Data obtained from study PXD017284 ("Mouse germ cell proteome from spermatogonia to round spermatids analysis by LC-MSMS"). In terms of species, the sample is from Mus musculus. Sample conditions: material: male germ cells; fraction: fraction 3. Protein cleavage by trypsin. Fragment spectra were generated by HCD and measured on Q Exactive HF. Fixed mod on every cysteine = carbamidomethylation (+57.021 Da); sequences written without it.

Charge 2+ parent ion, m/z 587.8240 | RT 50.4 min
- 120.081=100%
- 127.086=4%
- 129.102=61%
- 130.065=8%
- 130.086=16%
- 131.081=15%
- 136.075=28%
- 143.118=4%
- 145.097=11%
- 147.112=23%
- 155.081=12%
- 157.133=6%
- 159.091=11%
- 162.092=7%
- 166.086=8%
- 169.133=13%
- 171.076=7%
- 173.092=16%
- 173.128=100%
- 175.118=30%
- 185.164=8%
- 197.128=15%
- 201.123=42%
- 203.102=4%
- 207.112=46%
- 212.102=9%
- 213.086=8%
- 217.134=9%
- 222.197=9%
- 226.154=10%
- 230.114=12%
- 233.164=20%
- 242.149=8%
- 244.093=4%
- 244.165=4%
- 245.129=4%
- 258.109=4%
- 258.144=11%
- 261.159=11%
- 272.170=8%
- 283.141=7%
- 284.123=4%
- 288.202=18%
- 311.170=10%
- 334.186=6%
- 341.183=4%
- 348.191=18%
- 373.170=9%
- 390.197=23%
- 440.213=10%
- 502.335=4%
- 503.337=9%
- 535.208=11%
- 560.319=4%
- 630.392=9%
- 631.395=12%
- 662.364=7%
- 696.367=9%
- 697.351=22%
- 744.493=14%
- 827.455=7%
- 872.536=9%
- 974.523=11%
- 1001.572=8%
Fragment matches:
y1: 147.11
y3: 390.20
y7: 827.46
y8: 974.52
b2: 201.12
b3: 348.19
y1-18: 129.10
y1-17: 130.09
y2-18: 258.14
y3-17: 373.17
y6-18: 696.37
y6-17: 697.35
a2: 173.13
int. PV-28: 169.13
int. PV: 197.13
int. IF-28: 233.16
int. LQ: 242.15
int. NE: 244.09
int. IF: 261.16
int. PVN: 311.17
int. PVNE: 440.21
F immonium: 120.08
Suggested sequence: SIFLQPVNEK [0.90]
Elemental formula: C54H87N13O16
Mass error: -5.0 ppm
Matched intensity: 56%
Backbone bonds with an ion: 4 of 9
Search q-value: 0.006
Source protein: Zinc finger FYVE domain-containing protein 16 (Zfyve16, Q80U44)
Organism: Mus musculus
Order taken from the database: S1-I2, L4-V7, N8-E9